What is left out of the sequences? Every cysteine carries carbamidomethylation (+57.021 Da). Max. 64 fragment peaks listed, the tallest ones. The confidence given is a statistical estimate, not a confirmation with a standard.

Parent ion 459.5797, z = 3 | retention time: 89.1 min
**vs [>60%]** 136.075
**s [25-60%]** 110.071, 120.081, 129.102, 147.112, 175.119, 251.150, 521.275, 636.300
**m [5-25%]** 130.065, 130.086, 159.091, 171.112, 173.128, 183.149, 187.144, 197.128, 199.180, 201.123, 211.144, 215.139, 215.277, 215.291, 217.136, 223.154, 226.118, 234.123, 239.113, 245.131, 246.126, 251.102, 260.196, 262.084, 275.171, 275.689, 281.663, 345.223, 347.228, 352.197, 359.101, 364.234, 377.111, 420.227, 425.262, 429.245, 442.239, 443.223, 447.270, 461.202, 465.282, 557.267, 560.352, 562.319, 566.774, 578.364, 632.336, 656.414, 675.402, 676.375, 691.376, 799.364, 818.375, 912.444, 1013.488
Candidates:
  ILHTLYDTCLK (good, 95%)
PTMs: only the fixed ones; Theoretical neutral mass: 1375.7170 Da; Explained intensity: 44%; Bond coverage: 8 of 10; Order not shown by the fragments: I1-H3
Interpreted peaks: 110.071 = immonium H, 129.102 = y(1)-H2O, 130.086 = y(1)-NH3, 136.075 = immonium Y, 147.112 = y(1), 199.180 = a(2), 260.196 = y(2), 352.197 = int. LHT, 359.101 = int. DTC-H2O, 364.234 = b(3), 377.111 = int. DTC, 420.227 = y(3), 447.270 = b(4)-H2O, 465.282 = b(4), 521.275 = y(4), 560.352 = b(5)-H2O, 566.774 = y(9)-H2O²⁺, 578.364 = b(5), 636.300 = y(5), 799.364 = y(6), 912.444 = y(7), 1013.488 = y(8)

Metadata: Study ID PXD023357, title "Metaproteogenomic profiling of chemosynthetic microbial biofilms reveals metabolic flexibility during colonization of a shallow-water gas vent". Recorded for this sample: organism: microbial mat metagenome (Epsilon- and Gammaproteobacteria); material: filamentous microbial biofilm; setting: shallow-water marine gas vent, about 3 m depth; extract: total protein, Laemmli buffer and urea, in-gel trypsin digest; method: label-free nanoLC-MS/MS, C18, Q Exactive HF, data-dependent acquisition. Enzyme used for proteolysis: trypsin.